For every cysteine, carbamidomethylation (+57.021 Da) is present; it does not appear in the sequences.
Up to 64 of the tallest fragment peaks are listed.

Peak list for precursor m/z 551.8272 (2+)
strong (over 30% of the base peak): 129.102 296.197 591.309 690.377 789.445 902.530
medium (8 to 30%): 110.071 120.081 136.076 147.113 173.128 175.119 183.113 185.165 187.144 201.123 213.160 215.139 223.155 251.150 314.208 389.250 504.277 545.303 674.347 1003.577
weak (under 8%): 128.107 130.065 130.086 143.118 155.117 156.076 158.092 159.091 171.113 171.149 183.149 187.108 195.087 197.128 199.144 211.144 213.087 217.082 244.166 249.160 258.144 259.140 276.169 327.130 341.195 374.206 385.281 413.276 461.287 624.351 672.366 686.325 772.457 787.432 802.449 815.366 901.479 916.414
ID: VTIVVSDITR
Conf.: 0.99
Alternatives: -
Modified residues: none; Calculated monoisotopic mass: 1101.6394 Da; Precursor mass error: +0.4 ppm; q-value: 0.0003; Neutral mass: 1101.640 Da; Residues whose order the peaks leave open: none
Identified fragments:
- 158.09: y1-NH3
- 171.15: int VV-CO
- 173.13: a2
- 175.12: y1
- 183.11: b2-H2O
- 185.17: int IV-CO
- 187.11: int VS
- 187.14: int TI-CO
- 197.13: int TI-H2O
- 199.14: int VV
- 201.12: b2
- 213.16: int IV
- 215.14: int TI
- 259.14: y2-NH3
- 276.17: y2
- 296.20: b3-H2O
- 314.21: b3
- 385.28: a4
- 389.25: y3
- 413.28: b4
- 504.28: y4
- 591.31: y5
- 672.37: y6-H2O
- 690.38: y6
- 789.45: y7
- 902.53: y8
- 1003.58: y9
Probably mixed in: HIPIYITEDMVGHK, charge 3, m/z 551.62; its peaks: y1 147.11, b2 251.15, y3 341.20, b4 461.29, b5 624.35, y6 686.33, y7 815.37, y8 916.41

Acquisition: The peptides come from proteins digested with trypsin. Recorded with HCD fragmentation (instrument: Orbitrap Exploris 480).